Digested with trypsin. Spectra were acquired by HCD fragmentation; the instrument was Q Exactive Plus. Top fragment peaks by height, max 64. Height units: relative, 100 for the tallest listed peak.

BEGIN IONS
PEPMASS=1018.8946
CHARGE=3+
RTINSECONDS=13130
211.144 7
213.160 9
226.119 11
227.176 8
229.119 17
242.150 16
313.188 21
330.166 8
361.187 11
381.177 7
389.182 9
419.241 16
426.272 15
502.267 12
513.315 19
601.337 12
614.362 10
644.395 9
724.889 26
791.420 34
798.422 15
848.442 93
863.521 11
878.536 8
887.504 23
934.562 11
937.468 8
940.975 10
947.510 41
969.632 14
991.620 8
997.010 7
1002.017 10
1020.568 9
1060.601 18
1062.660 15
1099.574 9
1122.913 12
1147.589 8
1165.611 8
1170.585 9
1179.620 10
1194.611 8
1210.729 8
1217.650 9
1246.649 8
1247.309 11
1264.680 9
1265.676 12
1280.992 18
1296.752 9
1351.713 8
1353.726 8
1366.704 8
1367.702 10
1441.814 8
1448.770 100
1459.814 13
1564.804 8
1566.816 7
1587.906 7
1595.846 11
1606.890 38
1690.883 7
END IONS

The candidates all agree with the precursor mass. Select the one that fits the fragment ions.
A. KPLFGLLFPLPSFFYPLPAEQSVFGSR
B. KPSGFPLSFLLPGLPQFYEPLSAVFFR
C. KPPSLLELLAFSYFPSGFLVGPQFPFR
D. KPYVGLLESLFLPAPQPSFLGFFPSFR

C fits best. The number of matched b and y ions is 0 for A, 1 for B, 18 for C and 0 for D.

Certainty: highly likely, 90%
Fragment assignments:
mz,ion
213.160,LV internal
226.119,PQ internal
227.176,LL internal
389.182,FPSG internal
419.241,y3
502.267,PSGFL internal
601.337,PSGFLV internal
724.889,y13++
791.420,y6
798.422,y14++
848.442,y7
878.536,b8
947.510,y8
991.620,b9
997.010,y17++
1060.601,y9
1062.660,b10
1264.680,y11
1265.676,y11 M+1
1296.752,b12
1351.713,y12
1441.814,b13-H2O
1448.770,y13
1459.814,b13
1595.846,y14
1606.890,b14